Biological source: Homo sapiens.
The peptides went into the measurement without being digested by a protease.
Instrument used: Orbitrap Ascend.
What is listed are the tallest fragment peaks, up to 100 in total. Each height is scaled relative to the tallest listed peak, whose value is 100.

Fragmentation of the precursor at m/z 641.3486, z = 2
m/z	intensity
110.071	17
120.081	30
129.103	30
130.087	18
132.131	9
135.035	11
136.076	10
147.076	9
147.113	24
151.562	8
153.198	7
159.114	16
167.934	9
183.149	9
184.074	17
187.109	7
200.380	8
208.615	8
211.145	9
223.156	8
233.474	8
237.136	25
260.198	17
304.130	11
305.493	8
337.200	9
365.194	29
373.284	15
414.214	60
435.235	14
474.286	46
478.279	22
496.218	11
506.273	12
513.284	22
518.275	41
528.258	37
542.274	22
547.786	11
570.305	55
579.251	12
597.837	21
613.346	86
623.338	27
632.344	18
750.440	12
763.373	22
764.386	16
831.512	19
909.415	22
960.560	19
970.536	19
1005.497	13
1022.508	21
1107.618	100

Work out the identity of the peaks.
[(147.113, "y1"), (260.198, "y2"), (373.284, "y3"), (831.512, "y7"), (960.560, "y8"), (1107.618, "y9"), (597.837, "y10++"), (579.251, "b5"), (909.415, "b8"), (1022.508, "b9"), (129.103, "y1-H2O"), (130.087, "y1-NH3"), (304.130, "b3-H2O"), (147.076, "a2"), (632.344, "p-H2O++"), (120.081, "imm. F")]

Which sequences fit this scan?
SSFEQKAMLLK - 99%

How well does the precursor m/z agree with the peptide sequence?
The deviation from the calculated m/z of 641.3472 is +2.2 ppm.

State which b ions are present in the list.
b5, b8 and b9.